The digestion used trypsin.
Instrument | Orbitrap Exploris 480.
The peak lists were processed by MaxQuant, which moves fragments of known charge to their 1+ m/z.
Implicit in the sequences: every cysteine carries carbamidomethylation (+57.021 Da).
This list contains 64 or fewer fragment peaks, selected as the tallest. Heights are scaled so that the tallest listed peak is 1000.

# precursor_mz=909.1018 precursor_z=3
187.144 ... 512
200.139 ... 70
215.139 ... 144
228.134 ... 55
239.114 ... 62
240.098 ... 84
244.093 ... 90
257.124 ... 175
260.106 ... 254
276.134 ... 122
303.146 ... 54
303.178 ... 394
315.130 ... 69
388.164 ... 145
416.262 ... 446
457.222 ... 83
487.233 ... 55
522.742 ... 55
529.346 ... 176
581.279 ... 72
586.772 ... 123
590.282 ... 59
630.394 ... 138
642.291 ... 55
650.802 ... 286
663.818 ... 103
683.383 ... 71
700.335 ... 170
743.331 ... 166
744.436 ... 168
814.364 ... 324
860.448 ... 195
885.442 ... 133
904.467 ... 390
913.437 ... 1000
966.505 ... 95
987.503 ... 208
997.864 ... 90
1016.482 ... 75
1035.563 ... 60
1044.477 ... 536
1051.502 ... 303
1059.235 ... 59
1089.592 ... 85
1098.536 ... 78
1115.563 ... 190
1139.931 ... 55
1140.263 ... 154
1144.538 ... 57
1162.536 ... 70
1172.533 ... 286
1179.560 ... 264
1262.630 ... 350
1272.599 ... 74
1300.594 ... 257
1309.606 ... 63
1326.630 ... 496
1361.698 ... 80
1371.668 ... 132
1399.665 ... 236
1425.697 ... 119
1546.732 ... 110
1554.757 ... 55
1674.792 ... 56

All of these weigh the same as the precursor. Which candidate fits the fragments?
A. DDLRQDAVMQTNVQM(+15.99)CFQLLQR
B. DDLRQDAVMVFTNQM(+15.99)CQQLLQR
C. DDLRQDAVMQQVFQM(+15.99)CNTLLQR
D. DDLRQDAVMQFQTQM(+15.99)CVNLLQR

The answer is C. Series b and y, matched ions: 11 for A, 9 for B, 26 for C and 11 for D.

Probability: 0.99
Fragment assignments:
303.18,y2
416.26,y3
529.35,y4
630.39,y5
744.44,y6
904.47,y7
1051.50,y8
1179.56,y9
590.28,y9^2+
1326.63,y10
663.82,y10^2+
1425.70,y11
743.33,b6
814.36,b7
913.44,b8
457.22,b8^2+
1044.48,b9
522.74,b9^2+
1172.53,b10
586.77,b10^2+
1300.59,b11
650.80,b11^2+
1399.67,b12
700.34,b12^2+
1546.73,b13
1674.79,b14
987.50,y8-64
1115.56,y9-64
1162.54,y9-17
581.28,y9-18^2+
1262.63,y10-64
1309.61,y10-17
1361.70,y11-64
642.29,b11-17^2+
885.44,a8
1016.48,a9
1144.54,a10
1272.60,a11
1371.67,a12
187.14,int(TL-28)
200.14,int(QV-28)
215.14,int(TL)
228.13,int(QV)
244.09,int(QD)
257.12,int(QQ)
260.11,int(MQ)
276.13,int(FQ)
315.13,int(QDA)
388.16,int(MQQ)
487.23,int(VMQQ)